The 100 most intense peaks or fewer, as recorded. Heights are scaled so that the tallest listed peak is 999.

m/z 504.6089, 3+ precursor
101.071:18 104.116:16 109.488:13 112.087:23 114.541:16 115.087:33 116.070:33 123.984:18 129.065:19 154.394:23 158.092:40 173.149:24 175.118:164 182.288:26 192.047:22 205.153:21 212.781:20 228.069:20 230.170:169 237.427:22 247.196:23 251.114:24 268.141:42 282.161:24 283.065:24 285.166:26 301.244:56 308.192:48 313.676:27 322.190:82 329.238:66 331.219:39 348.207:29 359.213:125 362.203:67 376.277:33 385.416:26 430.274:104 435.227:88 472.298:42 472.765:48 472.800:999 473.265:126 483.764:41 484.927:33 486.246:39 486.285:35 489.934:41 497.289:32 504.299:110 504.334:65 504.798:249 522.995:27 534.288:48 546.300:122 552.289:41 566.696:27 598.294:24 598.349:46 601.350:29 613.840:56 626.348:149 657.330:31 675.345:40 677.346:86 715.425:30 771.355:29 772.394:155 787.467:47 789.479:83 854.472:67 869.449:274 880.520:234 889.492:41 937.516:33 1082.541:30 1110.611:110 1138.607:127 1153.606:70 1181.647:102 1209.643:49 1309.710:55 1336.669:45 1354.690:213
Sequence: [TMT6plex]-EQRPPETAAQR (confidence 0.99)
Molecular formula: C60[13C]4H107N20[15N]O21; Theoretical neutral mass: 1510.8055 Da; Error: -0.4 ppm; Share of listed intensity explained: 36%; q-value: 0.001; Precursor neutral mass: 1510.805 Da; Specificity: one end was not made by the enzyme
Annotation: 101.071 imm Q | 112.087 imm R-NH3 | 158.092 y_1-NH3 | 175.118 y_1 | 230.170 intact tag | 285.166 y_2-H2O | 313.676 b_3-NH3(2+) | 322.190 b_3(2+) | 331.219 a_1 | 359.213 b_1 | 362.203 b_4-NH3(2+) | 435.227 y_8(2+) | 483.764 b_6(2+) | 534.288 b_7(2+) | 546.300 y_5 | 626.348 b_3-NH3 | 657.330 y_6-H2O | 675.345 y_6 | 772.394 y_7 | 869.449 y_8 | 1110.611 a_8 | 1138.607 b_8 | 1153.606 y_10 | 1181.647 a_9 | 1209.643 b_9

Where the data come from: The sample was sourced from Canis lupus familiaris. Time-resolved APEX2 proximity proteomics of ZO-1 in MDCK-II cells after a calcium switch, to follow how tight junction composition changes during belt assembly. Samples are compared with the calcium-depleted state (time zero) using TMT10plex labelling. Sample details: strain: MDCK-II. Digestion of the proteins employed trypsin. Mass spectrometer used: Orbitrap Fusion Lumos.